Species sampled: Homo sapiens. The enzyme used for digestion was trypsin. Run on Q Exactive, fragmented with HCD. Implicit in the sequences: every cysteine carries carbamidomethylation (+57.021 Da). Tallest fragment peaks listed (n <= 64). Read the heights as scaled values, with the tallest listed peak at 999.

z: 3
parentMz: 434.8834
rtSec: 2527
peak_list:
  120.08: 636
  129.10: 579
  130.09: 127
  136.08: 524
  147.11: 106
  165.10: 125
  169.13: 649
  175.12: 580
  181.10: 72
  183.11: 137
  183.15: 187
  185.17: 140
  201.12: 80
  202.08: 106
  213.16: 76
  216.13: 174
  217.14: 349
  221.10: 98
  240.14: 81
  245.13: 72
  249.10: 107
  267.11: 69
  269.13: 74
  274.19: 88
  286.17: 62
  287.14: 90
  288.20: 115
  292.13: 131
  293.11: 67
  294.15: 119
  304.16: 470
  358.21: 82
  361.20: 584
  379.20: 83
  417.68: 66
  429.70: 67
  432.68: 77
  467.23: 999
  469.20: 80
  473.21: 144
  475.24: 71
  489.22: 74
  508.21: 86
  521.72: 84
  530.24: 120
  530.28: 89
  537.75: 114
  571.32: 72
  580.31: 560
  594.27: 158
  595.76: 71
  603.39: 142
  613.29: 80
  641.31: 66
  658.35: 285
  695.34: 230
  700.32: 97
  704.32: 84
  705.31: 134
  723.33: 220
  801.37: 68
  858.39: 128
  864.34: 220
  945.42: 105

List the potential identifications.
SKYQTDLYER
Estimated confidence: very high

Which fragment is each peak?
467.23 y3, 175.12 y1, 580.31 y4, 136.08 imm. Y, 304.16 y2, 695.34 y5, 723.33 b6, 216.13 b2, 287.14 y2-NH3, 508.21 int(YQTD), 379.20 b3, 181.10 b3-H2O²⁺

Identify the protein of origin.
Peptidyl-prolyl cis-trans isomerase-like 4 (PPIL4, Q8WUA2), residues 459 to 468.

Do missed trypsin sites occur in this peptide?
1 found, after K2.